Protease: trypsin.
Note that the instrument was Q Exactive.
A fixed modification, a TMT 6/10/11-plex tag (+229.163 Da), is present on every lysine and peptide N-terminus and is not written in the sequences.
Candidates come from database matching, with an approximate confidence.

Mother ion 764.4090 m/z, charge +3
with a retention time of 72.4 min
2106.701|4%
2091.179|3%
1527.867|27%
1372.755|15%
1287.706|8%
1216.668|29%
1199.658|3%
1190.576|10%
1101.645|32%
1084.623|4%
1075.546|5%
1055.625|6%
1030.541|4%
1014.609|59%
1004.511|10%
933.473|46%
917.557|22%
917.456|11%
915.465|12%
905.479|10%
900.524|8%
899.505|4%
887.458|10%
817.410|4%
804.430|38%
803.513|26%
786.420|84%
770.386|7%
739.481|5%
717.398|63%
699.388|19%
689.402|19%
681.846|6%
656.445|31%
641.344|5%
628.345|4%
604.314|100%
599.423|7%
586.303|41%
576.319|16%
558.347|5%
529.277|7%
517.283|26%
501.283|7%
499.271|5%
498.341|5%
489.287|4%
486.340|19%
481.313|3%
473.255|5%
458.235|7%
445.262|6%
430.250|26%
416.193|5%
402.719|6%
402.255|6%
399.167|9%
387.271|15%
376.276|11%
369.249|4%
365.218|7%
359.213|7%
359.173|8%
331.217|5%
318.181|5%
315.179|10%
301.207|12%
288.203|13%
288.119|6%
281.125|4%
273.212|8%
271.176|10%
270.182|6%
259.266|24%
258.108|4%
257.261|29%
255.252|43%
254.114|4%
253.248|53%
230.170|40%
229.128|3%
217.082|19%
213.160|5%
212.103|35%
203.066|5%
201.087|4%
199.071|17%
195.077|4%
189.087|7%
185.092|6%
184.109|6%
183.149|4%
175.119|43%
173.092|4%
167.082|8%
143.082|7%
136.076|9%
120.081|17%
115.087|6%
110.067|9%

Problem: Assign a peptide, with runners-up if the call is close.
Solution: AESSLSEAADSPNFGLVVLR
Estimated confidence: 0.99
Also possible: none

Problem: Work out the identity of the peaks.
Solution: 115.087 [internal AA-CO] | 120.081 [F immonium] | 143.082 [internal AA] | 167.082 [internal SP-H2O] | 173.092 [internal EA-CO] | 175.119 [y1] | 184.109 [internal PN-CO] | 185.092 [internal SP] | 189.087 [internal ES-CO] | 199.071 [internal ES-H2O] | 201.087 [internal EA] | 203.066 [internal DS] | 212.103 [internal PN] | 213.160 [internal LV] | 217.082 [internal ES] | 230.170 [intact tag] | 258.108 [internal AAD] | 270.182 [internal GLV] | 271.176 [y2-NH3] | 273.212 [a1] | 288.119 [internal SEA] | 288.203 [y2] | 301.207 [b1] | 318.181 [internal FGL] | 359.173 [internal PNF] | 369.249 [internal GLVV] | 387.271 [y3] | 416.193 [internal PNFG] | 430.250 [b2] | 486.340 [y4] | 489.287 [a3] | 499.271 [b3-H2O] | 517.283 [b3] | 529.277 [internal PNFGL] | 576.319 [a4] | 586.303 [b4-H2O] | 599.423 [y5] | 604.314 [b4] | 628.345 [internal PNFGLV] | 656.445 [y6] | 689.402 [a5] | 699.388 [b5-H2O] | 717.398 [b5] | 786.420 [b6-H2O] | 803.513 [y7] | 804.430 [b6] | 900.524 [y8-NH3] | 905.479 [a7] | 915.465 [b7-H2O] | 917.557 [y8] | 933.473 [b7] | 1004.511 [b8] | 1014.609 [y9] | 1075.546 [b9] | 1084.623 [y10-NH3] | 1101.645 [y10] | 1190.576 [b10] | 1216.668 [y11] | 1287.706 [y12]

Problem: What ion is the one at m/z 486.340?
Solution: Ion y4 is the peak at m/z 486.340: the last 4 residues (VVLR), charge 1+.